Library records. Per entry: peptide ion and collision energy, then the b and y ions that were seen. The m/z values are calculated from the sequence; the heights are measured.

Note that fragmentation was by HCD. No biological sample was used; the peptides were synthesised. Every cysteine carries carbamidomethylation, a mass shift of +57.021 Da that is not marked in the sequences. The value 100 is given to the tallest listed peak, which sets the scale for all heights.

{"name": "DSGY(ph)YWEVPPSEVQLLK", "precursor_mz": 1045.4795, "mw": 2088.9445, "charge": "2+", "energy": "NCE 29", "moz": [503.117,600.408,666.181,816.483,852.260,913.535,981.303,1010.588,1080.371,1109.656,1238.699,1424.778,1587.842], "rel": [12.0,1.0,8.0,2.0,6.0,3.0,14.0,100.0,15.0,10.0,6.0,4.0,2.0], "ion": ["b4","y5","b5","y7","b6","y8","b7","y9","b8","y10","y11","y12","y13"]}

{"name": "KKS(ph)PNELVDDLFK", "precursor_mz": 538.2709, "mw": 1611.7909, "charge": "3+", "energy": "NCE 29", "moz": [129.102,147.113,294.181,318.149,382.671,407.265,439.213,488.747,522.292,546.260,595.309,603.774,635.291,637.319,736.388,742.855,764.334,849.472,877.418,978.514], "rel": [17.0,20.0,21.0,6.0,20.0,13.0,23.0,6.0,13.0,4.0,9.0,11.0,5.0,78.0,100.0,5.0,12.0,34.0,9.0,8.0], "ion": ["b2^2","y1","y2","b5^2","b6^2","y3","b7^2","b8^2","y4","b9^2","y10^2","b10^2","b5","y5","y6","y12^2","b6","y7","b7","y8"]}

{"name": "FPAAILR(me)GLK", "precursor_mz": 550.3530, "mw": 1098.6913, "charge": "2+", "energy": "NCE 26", "moz": [147.113,245.128,316.166,317.218,387.203,428.292,476.819,500.287,600.419,713.503,784.540,855.577,952.630,953.593], "rel": [6.0,15.0,8.0,2.0,8.0,11.0,100.0,5.0,12.0,13.0,17.0,33.0,3.0,9.0], "ion": ["y1","b2","b3","y3","b4","y8^2","y9^2","b5","y5","y6","y7","y8","y9","b9"]}

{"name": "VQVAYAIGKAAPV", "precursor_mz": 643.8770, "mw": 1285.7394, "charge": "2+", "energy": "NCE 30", "moz": [118.086,215.139,228.134,286.176,327.203,398.240,485.308,542.330,632.340,655.414,726.451,745.424,889.514,960.551,1001.578,1059.620,1072.615], "rel": [6.0,100.0,93.0,9.0,33.0,15.0,7.0,21.0,11.0,11.0,18.0,5.0,13.0,18.0,7.0,15.0,21.0], "ion": ["y1","y2","b2","y3","b3","b4","y5","y6","b6","y7","y8","b7","y9","y10","b10","y11","b11"]}

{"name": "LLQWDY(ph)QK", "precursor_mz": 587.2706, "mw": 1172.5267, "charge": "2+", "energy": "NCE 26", "moz": [147.113,227.175,275.171,355.234,474.187,518.201,530.729,541.313,633.228,819.307,947.366,1060.450], "rel": [5.0,40.0,6.0,27.0,41.0,16.0,19.0,3.0,35.0,100.0,14.0,10.0], "ion": ["y1","b2","y2","b3","y6^2","y3","y7^2","b4","y4","y5","y6","y7"]}

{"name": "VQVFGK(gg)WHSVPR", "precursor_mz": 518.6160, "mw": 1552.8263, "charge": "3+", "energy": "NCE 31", "moz": [175.119,228.134,272.172,298.169,327.203,371.240,391.209,458.272,480.259,512.278,540.789,595.331,614.323,663.857,727.886,781.410,1023.548,1080.570,1227.638], "rel": [5.0,55.0,21.0,2.0,6.0,6.0,3.0,24.0,10.0,10.0,40.0,22.0,82.0,100.0,6.0,23.0,2.0,9.0,2.0], "ion": ["y1","b2","y2","y5^2","b3","y3","y6^2","y4","b7^2","y7^2","y8^2","y5","y9^2","y10^2","y11^2","y6","y7","y8","y9"]}

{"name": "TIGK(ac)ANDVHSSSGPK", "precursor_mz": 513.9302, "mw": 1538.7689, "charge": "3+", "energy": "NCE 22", "moz": [215.139,399.709,549.762,634.815,663.326,699.342,719.868], "rel": [14.0,3.0,7.0,3.0,100.0,1.0,1.0], "ion": ["b2","y8^2","y11^2","y12^2","y13^2","y7","y14^2"]}

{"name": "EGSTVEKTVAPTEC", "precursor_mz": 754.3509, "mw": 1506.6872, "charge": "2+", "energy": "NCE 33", "moz": [179.048,187.071,274.103,308.091,375.151,409.139,474.219,506.192,577.229,603.262,731.357,832.405,905.440,931.473,1002.510,1034.482,1133.551], "rel": [91.0,6.0,3.0,28.0,4.0,12.0,5.0,100.0,26.0,10.0,4.0,12.0,7.0,13.0,23.0,10.0,4.0], "ion": ["y1","b2","b3","y2","b4","y3","b5","y4","y5","b6","b7","b8","y8","b9","b10","y9","y10"]}

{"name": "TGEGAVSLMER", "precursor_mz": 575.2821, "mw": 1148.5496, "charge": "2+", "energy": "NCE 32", "moz": [159.076,175.119,288.119,304.162,345.140,367.697,416.178,435.202,515.246,548.286,635.318,734.387,805.424,862.445,991.488,1048.509], "rel": [37.0,10.0,14.0,6.0,6.0,1.0,10.0,13.0,3.0,16.0,100.0,72.0,23.0,85.0,17.0,10.0], "ion": ["b2","y1","b3","y2","b4","y6^2","b5","y3","b6","y4","y5","y6","y7","y8","y9","y10"]}

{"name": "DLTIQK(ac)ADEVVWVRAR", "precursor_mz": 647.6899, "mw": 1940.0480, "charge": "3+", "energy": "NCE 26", "moz": [175.119,229.118,330.166,507.796,565.309,600.828,685.881,741.414,749.910,806.452,848.457,856.976], "rel": [2.0,14.0,14.0,5.0,6.0,26.0,43.0,19.0,100.0,55.0,3.0,71.0], "ion": ["y1","b2","b3","y8^2","y9^2","y10^2","y11^2","b6","y12^2","y13^2","b14^2","y14^2"]}

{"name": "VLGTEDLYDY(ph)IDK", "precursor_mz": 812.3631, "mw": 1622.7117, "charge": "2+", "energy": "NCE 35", "moz": [147.113,213.160,262.140,270.181,375.224,618.253,733.280,896.344,1009.428,1124.455,1253.497,1354.545,1411.567], "rel": [24.0,68.0,41.0,18.0,22.0,70.0,84.0,100.0,55.0,44.0,14.0,8.0,34.0], "ion": ["y1","b2","y2","b3","y3","y4","y5","y6","y7","y8","y9","y10","y11"]}

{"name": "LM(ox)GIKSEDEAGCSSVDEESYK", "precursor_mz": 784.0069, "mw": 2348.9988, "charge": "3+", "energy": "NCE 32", "moz": [147.113,261.127,310.176,318.148,328.150,397.208,431.232,445.718,510.239,526.251,545.758,559.327,574.269,602.245,646.359,654.284,655.293,770.320,775.402,869.389,890.429,956.421,960.394,1019.471,1043.453,1045.447,1090.509,1147.530,1203.483,1260.505,1307.561,1331.542], "rel": [23.0,34.0,23.0,23.0,8.0,43.0,14.0,11.0,18.0,31.0,19.0,4.0,12.0,6.0,5.0,3.0,39.0,98.0,17.0,59.0,17.0,83.0,4.0,31.0,100.0,17.0,15.0,23.0,23.0,34.0,4.0,6.0], "ion": ["y1","b2","y2","b3","y5^2","y3","b4","b8^2","b9^2","y4","b10^2","b5","b11^2","y10^2","b6","b12^2","y5","y6","b7","y7","b8","y8","y17^2","b9","y9","y19^2","b10","b11","y10","y11","b12","y12"]}

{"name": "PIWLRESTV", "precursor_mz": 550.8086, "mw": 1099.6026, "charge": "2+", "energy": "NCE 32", "moz": [118.086,211.144,219.134,397.223,398.229,441.745,591.310,704.394,882.483,890.473,983.531,1003.557], "rel": [3.0,16.0,3.0,3.0,1.0,2.0,7.0,18.0,3.0,100.0,2.0,22.0], "ion": ["y1","b2","y2","b3","b6^2","b7^2","y5","y6","b7","y7","b8","y8"]}